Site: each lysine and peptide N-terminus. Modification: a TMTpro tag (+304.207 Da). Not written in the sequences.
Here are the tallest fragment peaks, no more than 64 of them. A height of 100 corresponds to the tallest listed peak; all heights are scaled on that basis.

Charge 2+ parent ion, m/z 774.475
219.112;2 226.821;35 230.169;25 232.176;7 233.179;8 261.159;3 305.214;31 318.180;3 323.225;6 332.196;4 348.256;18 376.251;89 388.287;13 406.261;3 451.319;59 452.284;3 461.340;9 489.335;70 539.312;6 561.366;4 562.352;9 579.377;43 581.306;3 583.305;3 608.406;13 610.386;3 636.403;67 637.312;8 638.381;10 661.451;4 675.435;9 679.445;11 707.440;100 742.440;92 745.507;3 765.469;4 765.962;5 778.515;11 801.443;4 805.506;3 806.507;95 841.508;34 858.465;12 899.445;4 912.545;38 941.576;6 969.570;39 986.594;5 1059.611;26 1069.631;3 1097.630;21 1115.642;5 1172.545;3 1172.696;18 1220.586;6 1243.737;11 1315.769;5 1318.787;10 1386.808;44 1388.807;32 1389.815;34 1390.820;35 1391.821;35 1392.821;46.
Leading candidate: ALFAVYQK
Estimated confidence: very high
Alternatives: none
Calculated mass: 1546.9368 Da
Explained intensity: 68%
Bond coverage: 7 of 7
From protein: Thiamine pyrimidine synthase (nrtA, Q6MLI9)
Observed mass: 1546.935 Da
Stretches of unproven order: none
What each peak is:
b4+ 707.44
b5+ 806.51
y3+ 742.44
b1+ 376.25
b2+ 489.34
b3+ 636.40
y1+ 451.32
y2+ 579.38
b6+ 969.57
y5+ 912.55
y4+ 841.51
cleaved tag 305.21
y6+ 1059.61
b7+ 1097.63
a1+ 348.26
y7+ 1172.70
a3+ 608.41
a5+ 778.52
a4+ 679.45
y2-NH3+ 562.35
a2+ 461.34
a6+ 941.58
p-NH3++ 765.96
int LFA 332.20
y2-H2O+ 561.37
p-H2O++ 765.47
a7+ 1069.63
int LF 261.16
int FAV 318.18
int FA 219.11

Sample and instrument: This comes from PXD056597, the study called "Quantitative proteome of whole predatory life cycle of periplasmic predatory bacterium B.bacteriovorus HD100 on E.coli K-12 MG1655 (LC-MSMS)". Sample source (organism): Bdellovibrio bacteriovorus HD100. Recorded for this sample: strain: HD100 and K-12 MG1655; material: cell pellet; genotype: wild type; medium: Ca/HEPES buffer. Digest: trypsin. Acquisition instrument: Orbitrap Fusion Lumos.